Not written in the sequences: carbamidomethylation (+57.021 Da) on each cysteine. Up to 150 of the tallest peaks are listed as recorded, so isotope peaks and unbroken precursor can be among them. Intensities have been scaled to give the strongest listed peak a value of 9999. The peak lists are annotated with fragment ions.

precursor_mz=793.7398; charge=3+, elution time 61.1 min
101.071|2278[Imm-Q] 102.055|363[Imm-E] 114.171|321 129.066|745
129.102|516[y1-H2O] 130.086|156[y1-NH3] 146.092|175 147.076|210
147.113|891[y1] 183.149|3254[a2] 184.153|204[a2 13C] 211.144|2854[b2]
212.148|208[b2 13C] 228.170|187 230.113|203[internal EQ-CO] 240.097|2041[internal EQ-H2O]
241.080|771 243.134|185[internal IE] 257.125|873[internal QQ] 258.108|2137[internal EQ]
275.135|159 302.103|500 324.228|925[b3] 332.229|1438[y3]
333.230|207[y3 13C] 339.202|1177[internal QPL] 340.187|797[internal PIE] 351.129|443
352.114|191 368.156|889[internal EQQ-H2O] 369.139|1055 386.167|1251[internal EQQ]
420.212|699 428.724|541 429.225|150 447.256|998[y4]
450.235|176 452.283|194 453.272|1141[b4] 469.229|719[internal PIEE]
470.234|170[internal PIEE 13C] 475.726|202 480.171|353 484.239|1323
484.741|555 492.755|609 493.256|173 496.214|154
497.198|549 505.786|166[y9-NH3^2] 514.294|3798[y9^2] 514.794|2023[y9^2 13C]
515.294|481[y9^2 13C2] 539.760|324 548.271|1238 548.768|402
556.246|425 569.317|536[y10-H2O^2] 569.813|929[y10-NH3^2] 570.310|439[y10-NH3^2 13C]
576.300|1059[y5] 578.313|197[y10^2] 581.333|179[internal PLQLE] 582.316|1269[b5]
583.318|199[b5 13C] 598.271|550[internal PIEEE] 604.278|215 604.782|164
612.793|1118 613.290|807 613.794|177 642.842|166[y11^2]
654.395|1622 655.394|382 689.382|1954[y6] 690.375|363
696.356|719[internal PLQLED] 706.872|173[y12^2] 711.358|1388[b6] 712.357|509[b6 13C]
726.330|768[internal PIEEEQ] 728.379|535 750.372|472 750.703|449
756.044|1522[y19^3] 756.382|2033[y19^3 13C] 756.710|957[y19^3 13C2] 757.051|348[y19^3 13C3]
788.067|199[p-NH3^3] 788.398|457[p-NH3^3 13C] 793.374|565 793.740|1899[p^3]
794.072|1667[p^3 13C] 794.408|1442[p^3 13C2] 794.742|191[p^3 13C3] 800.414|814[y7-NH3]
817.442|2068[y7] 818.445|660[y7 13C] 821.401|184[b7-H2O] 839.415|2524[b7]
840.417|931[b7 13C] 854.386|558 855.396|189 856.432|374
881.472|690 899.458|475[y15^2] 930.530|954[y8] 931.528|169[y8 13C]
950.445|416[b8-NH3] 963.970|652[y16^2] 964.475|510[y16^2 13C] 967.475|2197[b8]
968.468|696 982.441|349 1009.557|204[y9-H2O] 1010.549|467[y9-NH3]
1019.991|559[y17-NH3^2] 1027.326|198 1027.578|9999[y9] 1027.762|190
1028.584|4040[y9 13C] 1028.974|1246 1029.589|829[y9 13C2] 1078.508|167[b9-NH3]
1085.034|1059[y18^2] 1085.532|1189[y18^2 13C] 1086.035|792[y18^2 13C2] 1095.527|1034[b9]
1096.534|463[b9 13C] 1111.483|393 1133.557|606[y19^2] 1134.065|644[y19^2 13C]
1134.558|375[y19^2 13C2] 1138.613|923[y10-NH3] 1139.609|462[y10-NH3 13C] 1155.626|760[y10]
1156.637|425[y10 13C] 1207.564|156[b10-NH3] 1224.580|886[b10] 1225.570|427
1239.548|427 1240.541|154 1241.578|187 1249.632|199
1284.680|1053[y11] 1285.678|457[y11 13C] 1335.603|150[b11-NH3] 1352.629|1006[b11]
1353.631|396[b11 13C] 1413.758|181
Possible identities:
  LPIEEEQQQEQPLQLEDGKK, 99%
Elemental formula: C102H167N27O38 | Calculated monoisotopic mass: 2378.1965 Da | Share of listed intensity explained: 79% | Bonds covered: 18 of 19 | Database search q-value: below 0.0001 | Precursor neutral mass: 2378.198 Da

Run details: Material from Arabidopsis thaliana was analysed. Sample details: strain: Columbia-0; genotype: wild type. The enzyme used for digestion was trypsin. The spectra come from Q Exactive HF, and fragmentation was by HCD.